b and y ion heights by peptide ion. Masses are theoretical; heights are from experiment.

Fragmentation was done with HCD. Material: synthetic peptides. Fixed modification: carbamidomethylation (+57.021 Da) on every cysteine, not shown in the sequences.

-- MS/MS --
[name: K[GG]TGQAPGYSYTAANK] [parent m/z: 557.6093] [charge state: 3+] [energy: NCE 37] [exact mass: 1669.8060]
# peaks
147.113,13 [y1] / 261.156,44 [y2] / 332.193,36 [y3] / 344.193,10 [b2] / 401.214,7 [b3] / 403.230,37 [y4]
504.278,61 [y5] / 529.273,34 [b4] / 536.259,10 [y10++] / 584.275,3 [b10++] / 600.310,89 [b5] / 667.341,34 [y6]
754.373,100 [y7] / 917.436,19 [y8] / 974.458,30 [y9] / 1004.480,5 [b9] / 1071.510,12 [y10]

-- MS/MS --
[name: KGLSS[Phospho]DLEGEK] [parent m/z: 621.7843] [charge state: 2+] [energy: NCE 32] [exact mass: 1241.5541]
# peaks
147.113,100 [y1] / 186.124,12 [b2] / 276.155,74 [y2] / 299.208,18 [b3] / 333.177,57 [y3] / 386.240,4 [b4]
391.178,6 [b7++] / 462.219,19 [y4] / 575.304,31 [y5] / 668.265,9 [b6] / 690.330,12 [y6] / 781.349,8 [b7]
857.329,3 [y7] / 910.392,6 [b8] / 944.361,3 [y8] / 967.413,6 [b9] / 1057.445,6 [y9] / 1096.456,7 [b10]
1114.466,15 [y10]

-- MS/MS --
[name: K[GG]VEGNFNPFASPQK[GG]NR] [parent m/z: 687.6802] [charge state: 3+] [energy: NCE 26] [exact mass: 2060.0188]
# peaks
175.119,3 [y1] / 289.162,5 [y2] / 342.214,12 [b2] / 378.709,40 [y5++] / 395.198,3 [b6++] / 422.225,24 [y6++]
452.220,23 [b7++] / 457.744,5 [y7++] / 471.256,9 [b3] / 500.746,27 [b8++] / 528.278,2 [b4] / 531.300,6 [y3]
574.280,12 [b9++] / 579.804,69 [y9++] / 609.799,12 [b10++] / 636.826,5 [y10++] / 642.321,16 [b5] / 653.315,7 [b11++]
659.358,8 [y4] / 756.411,100 [y5] / 789.389,25 [b6] / 795.892,5 [y13++] / 843.443,84 [y6] / 860.414,17 [y14++]
903.432,86 [b7] / 909.948,3 [y15++] / 914.480,83 [y7] / 1061.549,16 [y8] / 1147.553,5 [b9] / 1158.601,36 [y9]
1218.590,7 [b10] / 1305.622,6 [b11]

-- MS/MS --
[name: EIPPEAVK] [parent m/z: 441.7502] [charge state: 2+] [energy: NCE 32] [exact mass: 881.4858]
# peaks
147.113,10 [y1] / 243.134,6 [b2] / 246.181,2 [y2] / 272.160,7 [y5++] / 317.218,6 [y3] / 320.687,100 [y6++]
446.261,5 [y4] / 543.314,57 [y5] / 640.366,96 [y6]

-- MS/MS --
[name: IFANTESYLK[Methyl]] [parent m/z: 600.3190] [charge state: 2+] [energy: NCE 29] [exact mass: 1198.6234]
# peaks
161.128,3 [y1] / 261.160,37 [b2] / 274.213,3 [y2] / 332.197,6 [b3] / 437.276,2 [y3] / 524.308,8 [y4]
543.777,5 [y9++] / 653.350,9 [y5] / 754.398,14 [y6] / 868.441,30 [y7] / 939.478,100 [y8] / 1086.547,26 [y9]

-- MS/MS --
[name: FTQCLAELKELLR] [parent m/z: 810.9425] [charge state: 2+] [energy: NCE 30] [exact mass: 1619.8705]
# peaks
175.119,28 [y1] / 249.123,8 [b2] / 288.203,6 [y2] / 377.182,13 [b3] / 401.287,16 [y3] / 530.330,21 [y4]
537.213,14 [b4] / 622.855,20 [y10++] / 650.297,5 [b5] / 658.425,33 [y5] / 686.884,43 [y11++] / 737.408,51 [y12++]
771.509,29 [y6] / 850.376,6 [b7] / 900.551,49 [y7] / 971.588,100 [y8] / 1084.672,55 [y9] / 1220.598,4 [b10]
1244.703,62 [y10] / 1372.762,23 [y11] / 1446.766,6 [b12]

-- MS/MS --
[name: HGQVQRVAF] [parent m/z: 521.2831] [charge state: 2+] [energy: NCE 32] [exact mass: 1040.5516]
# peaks
166.086,10 [y1] / 195.088,33 [b2] / 237.123,3 [y2] / 275.640,1 [b5++] / 323.146,6 [b3] / 353.691,12 [b6++]
403.225,10 [b7++] / 422.215,5 [b4] / 438.744,19 [b8++] / 492.293,4 [y4] / 550.273,2 [b5] / 620.352,9 [y5]
719.420,19 [y6] / 847.478,32 [y7] / 904.500,100 [y8]

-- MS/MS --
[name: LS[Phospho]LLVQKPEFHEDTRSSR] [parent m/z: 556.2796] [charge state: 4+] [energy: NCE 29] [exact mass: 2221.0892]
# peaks
281.090,4 [b2] / 303.670,79 [y5++] / 361.183,3 [y6++] / 394.174,2 [b3] / 454.213,11 [y11+++] / 458.239,2 [b11+++]
494.234,4 [y8++] / 496.911,7 [y12+++] / 539.596,7 [b13+++] / 567.768,8 [y9++] / 572.620,36 [y14+++] / 573.278,15 [b14+++]
606.332,2 [y5] / 610.315,35 [y15+++] / 632.289,4 [y10++] / 648.010,10 [y16+++] / 680.816,100 [y11++] / 686.855,2 [b11++]
703.676,7 [y17+++] / 721.359,1 [y6] / 744.863,27 [y12++] / 751.376,1 [b12++] / 808.890,30 [b13++] / 858.427,20 [y14++]
859.413,6 [b14++] / 914.969,2 [y15++]

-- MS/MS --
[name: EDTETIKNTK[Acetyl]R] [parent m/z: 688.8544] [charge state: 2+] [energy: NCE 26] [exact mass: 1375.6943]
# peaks
175.119,9 [y1] / 245.077,6 [b2] / 345.224,3 [y2] / 346.124,6 [b3] / 401.251,2 [y6++] / 446.272,8 [y3]
451.775,14 [y7++] / 475.167,6 [b4] / 516.296,12 [y8++] / 560.315,33 [y4] / 566.820,100 [y9++] / 576.215,12 [b5]
624.333,20 [y10++] / 801.494,40 [y6] / 902.542,25 [y7] / 931.437,2 [b8] / 1031.584,6 [y8] / 1132.632,3 [y9]
1202.590,3 [b10]

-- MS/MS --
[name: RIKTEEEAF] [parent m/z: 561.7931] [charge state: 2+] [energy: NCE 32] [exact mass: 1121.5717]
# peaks
166.086,100 [y1] / 237.123,39 [y2] / 270.192,16 [b2] / 314.692,5 [b5++] / 366.166,2 [y3] / 379.214,16 [b6++]
398.287,17 [b3] / 443.735,52 [b7++] / 479.254,93 [b8++] / 499.335,6 [b4] / 628.378,25 [b5] / 757.420,39 [b6]
853.394,2 [y7] / 886.463,60 [b7] / 957.500,32 [b8]

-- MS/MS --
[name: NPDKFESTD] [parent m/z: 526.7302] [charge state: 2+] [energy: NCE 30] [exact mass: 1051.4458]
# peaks
134.045,51 [y1] / 212.103,11 [b2] / 235.092,46 [y2] / 322.124,14 [y3] / 327.130,3 [b3] / 409.688,3 [b7++]
455.225,4 [b4] / 460.211,2 [b8++] / 469.709,100 [y8++] / 598.235,2 [y5] / 602.293,5 [b5] / 726.330,10 [y6]
731.336,7 [b6] / 818.368,11 [b7] / 841.357,24 [y7] / 919.416,2 [b8] / 938.410,10 [y8]